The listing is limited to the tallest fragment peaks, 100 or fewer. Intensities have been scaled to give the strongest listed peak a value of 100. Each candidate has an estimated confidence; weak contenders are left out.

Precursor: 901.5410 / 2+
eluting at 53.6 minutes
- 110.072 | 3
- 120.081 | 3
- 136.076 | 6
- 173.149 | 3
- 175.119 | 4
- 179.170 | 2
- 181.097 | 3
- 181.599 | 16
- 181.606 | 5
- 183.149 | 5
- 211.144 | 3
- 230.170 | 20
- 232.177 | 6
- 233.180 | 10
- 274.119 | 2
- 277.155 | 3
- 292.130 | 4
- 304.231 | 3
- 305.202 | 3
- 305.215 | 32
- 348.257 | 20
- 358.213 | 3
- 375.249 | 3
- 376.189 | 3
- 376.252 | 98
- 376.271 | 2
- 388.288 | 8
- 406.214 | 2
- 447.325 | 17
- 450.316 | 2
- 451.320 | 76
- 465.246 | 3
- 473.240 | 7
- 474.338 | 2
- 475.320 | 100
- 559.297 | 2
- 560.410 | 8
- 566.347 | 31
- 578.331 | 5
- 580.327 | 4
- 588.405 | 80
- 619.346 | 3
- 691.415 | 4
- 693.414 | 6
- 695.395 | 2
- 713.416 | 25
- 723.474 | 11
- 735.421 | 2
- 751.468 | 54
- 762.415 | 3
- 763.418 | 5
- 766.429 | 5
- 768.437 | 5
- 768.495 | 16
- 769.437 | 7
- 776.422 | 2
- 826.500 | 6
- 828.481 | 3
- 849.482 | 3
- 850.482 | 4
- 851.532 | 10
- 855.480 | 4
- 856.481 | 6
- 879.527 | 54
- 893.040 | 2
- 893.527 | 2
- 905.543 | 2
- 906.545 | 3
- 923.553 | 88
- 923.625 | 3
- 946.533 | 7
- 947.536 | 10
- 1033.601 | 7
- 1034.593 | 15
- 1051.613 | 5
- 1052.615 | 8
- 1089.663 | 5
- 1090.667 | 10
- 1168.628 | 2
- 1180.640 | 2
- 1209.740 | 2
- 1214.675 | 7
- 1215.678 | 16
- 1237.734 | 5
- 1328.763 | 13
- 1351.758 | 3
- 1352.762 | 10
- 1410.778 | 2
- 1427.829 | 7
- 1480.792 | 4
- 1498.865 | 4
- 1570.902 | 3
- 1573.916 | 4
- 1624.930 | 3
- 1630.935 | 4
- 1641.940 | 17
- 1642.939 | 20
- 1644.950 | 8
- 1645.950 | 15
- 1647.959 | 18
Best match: [TMTpro]-AVLYQPLFDK[TMTpro]
Estimated probability: 0.99
Mods: a TMTpro tag on the N-terminus and a TMTpro tag on K10; Formula: C74[13C]14H138N14[15N]4O21; Theoretical neutral mass: 1801.0635 Da; Precursor error: +2.2 ppm; Matched intensity: 67%; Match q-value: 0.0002; Taxon: Mus musculus; Peptide ends: one end was not made by the enzyme; Order not shown by the fragments: none
Fragment annotation:
b(2): 475.320
b(1): 376.252
y(5): 923.553
b(3): 588.405
y(1): 451.320
b(4): 751.468
b(5): 879.527
tag ion: 305.215
y(2): 566.347
y(3): 713.416
a(1): 348.257
a(2): 447.325
y(6)-NH3: 1034.593
a(4): 723.474
a(5): 851.532
a(3): 560.410
y(7): 1214.675
int. PLFD: 473.240
y(6)-H2O: 1033.601
y(4): 826.500
imm Y: 136.076
b(7): 1089.663
y(6): 1051.613
int. PL-CO: 183.149
int. YQ: 292.130
imm F: 120.081
int. LY: 277.155
b(9): 1351.758
int. PL: 211.144
int. PLF: 358.213
int. LFD: 376.189
y(5)-H2O: 905.543

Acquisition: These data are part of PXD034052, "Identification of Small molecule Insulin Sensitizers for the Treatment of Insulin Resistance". In terms of species, the sample is from Mus musculus. Recorded for this sample: multiplex: pooled TMTpro-16plex channels of mixed experimental conditions. Enzyme: trypsin. Acquisition details: instrument Orbitrap Eclipse, fragmentation HCD.